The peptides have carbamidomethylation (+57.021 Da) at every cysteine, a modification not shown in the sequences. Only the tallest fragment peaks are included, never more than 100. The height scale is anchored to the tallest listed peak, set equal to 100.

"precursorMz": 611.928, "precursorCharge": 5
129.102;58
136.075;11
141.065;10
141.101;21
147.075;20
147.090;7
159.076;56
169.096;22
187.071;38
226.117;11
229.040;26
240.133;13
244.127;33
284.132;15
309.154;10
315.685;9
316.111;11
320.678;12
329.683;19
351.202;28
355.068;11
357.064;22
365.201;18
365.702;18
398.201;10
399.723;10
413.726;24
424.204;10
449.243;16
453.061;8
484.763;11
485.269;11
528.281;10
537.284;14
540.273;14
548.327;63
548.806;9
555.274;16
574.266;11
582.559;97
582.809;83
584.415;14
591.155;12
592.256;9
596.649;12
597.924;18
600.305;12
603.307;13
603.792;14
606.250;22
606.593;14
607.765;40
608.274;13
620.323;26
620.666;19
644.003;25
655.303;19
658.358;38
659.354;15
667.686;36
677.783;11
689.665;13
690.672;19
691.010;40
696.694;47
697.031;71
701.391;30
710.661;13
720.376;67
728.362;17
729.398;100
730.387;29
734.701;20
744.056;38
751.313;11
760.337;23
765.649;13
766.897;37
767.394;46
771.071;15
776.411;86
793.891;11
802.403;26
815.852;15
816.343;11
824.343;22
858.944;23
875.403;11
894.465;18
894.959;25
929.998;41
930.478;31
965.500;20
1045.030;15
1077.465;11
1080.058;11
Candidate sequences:
  KRSGASAAPAASAAAALAPSATRTRRSASQAGS (very likely, 90%)
Elemental formula: C123H215N47O44 | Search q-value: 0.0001 | Source protein: Isoform 3 of Centromere protein V (CENPV, Q7Z7K6-3) | Species: Homo sapiens | Neutral mass: 3054.604 Da | Stretches of unproven order: K1-A7, P19-S33
Peaks accounted for:
m/z 240.13: internal-AAP
m/z 320.68: b7-H2O 2+
m/z 329.68: b7 2+
m/z 365.20: b8 2+
m/z 398.20: internal-PAASA
m/z 413.73: b9 2+
m/z 449.24: b10 2+
m/z 484.76: b11 2+
m/z 485.27: b11 2+ 13C
m/z 528.28: b12 2+
m/z 555.27: b13-NH3 2+
m/z 596.65: y18 3+
m/z 620.32: y19 3+
m/z 644.00: y20 3+
m/z 658.36: b7
m/z 667.69: y21 3+
m/z 696.69: y22 3+
m/z 697.03: y22 3+ 13C
m/z 720.38: y23 3+
m/z 729.40: b8
m/z 744.06: y24 3+
m/z 766.90: y15 2+
m/z 767.39: y15 2+ 13C
m/z 776.41: y25 3+
m/z 793.89: y16-NH3 2+
m/z 802.40: y16 2+
m/z 858.94: y17 2+
m/z 894.47: y18 2+
m/z 894.96: y18 2+ 13C
m/z 930.00: y19 2+
m/z 965.50: y20 2+
m/z 1080.06: y23 2+

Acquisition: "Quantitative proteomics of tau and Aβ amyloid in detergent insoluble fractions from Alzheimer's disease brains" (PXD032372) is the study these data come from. The biological source of the sample is Homo sapiens. The sample: material: frontal cortex; clinical group: Alzheimer's disease. Digestion was done with Lys-N. The peptide ions were fragmented by HCD; the mass spectrometer was Orbitrap Eclipse.